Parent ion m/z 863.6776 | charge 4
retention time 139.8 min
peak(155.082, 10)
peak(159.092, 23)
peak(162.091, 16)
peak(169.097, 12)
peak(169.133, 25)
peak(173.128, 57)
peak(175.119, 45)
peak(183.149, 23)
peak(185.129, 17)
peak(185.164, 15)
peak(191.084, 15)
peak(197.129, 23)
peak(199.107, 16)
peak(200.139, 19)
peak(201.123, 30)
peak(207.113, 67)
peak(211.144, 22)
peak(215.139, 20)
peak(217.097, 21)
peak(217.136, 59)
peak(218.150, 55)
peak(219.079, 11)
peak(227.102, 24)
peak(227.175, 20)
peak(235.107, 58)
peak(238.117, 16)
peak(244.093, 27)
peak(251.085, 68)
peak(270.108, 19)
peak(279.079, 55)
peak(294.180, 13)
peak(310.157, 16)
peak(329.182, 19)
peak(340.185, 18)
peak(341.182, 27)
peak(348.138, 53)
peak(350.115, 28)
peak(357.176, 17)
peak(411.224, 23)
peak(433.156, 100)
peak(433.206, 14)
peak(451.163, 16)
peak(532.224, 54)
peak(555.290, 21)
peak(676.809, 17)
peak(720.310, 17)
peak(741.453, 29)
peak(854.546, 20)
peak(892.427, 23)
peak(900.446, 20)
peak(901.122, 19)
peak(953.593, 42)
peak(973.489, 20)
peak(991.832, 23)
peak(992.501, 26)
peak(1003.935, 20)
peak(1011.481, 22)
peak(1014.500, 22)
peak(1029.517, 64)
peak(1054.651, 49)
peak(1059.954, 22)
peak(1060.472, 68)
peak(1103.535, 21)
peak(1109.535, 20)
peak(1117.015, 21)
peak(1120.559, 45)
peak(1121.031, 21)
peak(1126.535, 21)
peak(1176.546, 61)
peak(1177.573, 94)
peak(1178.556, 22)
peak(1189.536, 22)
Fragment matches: 218.150 [y2], 741.453 [y7], 854.546 [y8], 953.593 [y9], 1054.651 [y10], 900.446 [y24^3], 235.107 [b2], 200.139 [y2-H2O], 201.123 [y2-NH3], 1029.517 [y19-H2O^2], 217.097 [b2-H2O], 348.138 [b3-H2O], 207.113 [a2], 340.185 [internal-LPE], 411.224 [internal-PEIA]
Sequences that fit:
- FSMLDGTPILHYMGC(+57.02)STFSNHTVLPEIALAK with an M+1 precursor (0.35)
- FSMLDGTPILHYMGC(+57.02)STFSN(+0.98)HTVLPEIALAK (0.20)

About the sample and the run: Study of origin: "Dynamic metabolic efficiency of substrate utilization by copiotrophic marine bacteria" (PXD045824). Species listed for the study: Alteromonas macleodii and Ruegeria pomeroyi DSS-3. Digestion protease: trypsin. Tandem mass spectra were obtained on Orbitrap Fusion.